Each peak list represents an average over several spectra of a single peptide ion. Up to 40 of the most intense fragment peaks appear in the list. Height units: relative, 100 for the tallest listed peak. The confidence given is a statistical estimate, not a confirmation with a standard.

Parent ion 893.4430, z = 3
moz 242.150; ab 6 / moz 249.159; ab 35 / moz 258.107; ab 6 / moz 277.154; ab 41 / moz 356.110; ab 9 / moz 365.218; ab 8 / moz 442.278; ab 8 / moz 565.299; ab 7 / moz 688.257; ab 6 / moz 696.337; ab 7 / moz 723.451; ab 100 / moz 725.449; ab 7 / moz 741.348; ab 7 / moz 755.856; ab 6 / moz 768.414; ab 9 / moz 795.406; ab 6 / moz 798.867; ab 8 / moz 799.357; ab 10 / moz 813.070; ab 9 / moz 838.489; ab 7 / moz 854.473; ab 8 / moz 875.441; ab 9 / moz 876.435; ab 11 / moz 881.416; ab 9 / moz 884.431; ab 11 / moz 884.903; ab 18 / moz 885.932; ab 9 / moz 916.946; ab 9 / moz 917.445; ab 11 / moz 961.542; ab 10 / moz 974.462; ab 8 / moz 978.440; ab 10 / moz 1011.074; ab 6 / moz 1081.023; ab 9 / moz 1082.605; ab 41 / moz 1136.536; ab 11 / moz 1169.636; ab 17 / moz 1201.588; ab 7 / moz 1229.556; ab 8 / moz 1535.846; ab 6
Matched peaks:
mz,ion
242.150,IQ internal
249.159,a2
277.154,b2
442.278,y4
723.451,y7
768.414,y14^2+
798.867,b13^2+
799.357,b13^2+ isotope
838.489,y8
916.946,y16^2+
917.445,y16^2+ isotope
974.462,y17^2+
978.440,b16^2+
1081.023,y19^2+
1082.605,y10
1136.536,y20-NH3^2+
1169.636,y11
1201.588,y21^2+
Sequence: IYIQNVDHC(+57.02)N(+14.02)THSPFDPAIAPVR (probable, 90%)
Chemical formula: C119H180N34O35S | Calculated mass: 2677.3071 Da | Explained intensity: 65% | Bond coverage: 10 of 22 | Protein's organism: Escherichia coli | Order not shown by the fragments: I1-Y2, I3-Q4, N5-V6, H8-C9, N10-H12, P14-F15, P17-I19, A20-R23

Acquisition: Biological source: Escherichia coli. Fragment ions were generated by HCD.